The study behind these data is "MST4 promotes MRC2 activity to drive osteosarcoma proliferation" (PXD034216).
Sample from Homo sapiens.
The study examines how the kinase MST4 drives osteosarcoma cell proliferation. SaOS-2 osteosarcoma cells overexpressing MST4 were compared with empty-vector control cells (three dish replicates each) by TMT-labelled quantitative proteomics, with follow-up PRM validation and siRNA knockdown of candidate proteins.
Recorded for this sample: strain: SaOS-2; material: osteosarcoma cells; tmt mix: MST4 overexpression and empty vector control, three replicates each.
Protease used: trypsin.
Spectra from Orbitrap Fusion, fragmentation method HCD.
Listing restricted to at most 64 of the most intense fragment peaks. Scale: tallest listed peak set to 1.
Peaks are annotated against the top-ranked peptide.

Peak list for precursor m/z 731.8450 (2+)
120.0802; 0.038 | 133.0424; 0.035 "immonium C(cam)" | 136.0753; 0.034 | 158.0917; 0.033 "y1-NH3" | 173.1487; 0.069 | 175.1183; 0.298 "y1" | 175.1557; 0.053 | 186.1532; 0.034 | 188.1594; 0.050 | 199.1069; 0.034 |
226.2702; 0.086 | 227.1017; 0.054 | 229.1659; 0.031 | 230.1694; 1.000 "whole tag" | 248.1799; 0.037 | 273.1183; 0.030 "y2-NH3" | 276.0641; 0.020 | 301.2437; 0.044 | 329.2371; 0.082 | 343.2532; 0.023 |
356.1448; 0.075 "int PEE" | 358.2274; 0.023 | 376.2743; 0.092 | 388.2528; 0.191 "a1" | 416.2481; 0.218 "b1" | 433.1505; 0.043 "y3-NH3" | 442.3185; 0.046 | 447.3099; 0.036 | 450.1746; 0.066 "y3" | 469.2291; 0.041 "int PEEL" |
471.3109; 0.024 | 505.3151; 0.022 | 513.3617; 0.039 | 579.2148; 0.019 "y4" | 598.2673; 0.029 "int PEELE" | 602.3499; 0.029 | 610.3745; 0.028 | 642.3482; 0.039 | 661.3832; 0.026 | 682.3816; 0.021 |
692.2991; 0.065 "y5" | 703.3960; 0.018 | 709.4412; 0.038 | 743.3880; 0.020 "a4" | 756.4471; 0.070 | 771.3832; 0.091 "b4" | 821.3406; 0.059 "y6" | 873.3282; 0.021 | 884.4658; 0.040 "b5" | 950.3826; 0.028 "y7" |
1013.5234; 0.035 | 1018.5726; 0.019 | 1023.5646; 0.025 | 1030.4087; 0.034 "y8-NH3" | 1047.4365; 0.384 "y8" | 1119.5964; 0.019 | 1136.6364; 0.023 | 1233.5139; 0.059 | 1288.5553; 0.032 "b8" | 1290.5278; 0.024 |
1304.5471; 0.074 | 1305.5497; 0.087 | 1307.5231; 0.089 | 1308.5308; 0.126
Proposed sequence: [TMT6plex]-WPEELEC[Carbamidomethyl]DR, 99%
Mods: a TMT 6/10/11-plex tag on the N-terminus and carbamidomethylation on C7; Precursor mass error: -0.5 ppm; Cleavages seen: 7 of 8; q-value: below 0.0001; Protein: Frizzled-6 (FZD6, O60353); Measured neutral mass: 1461.675 Da; Order not fixed by the main ion series: C7-D8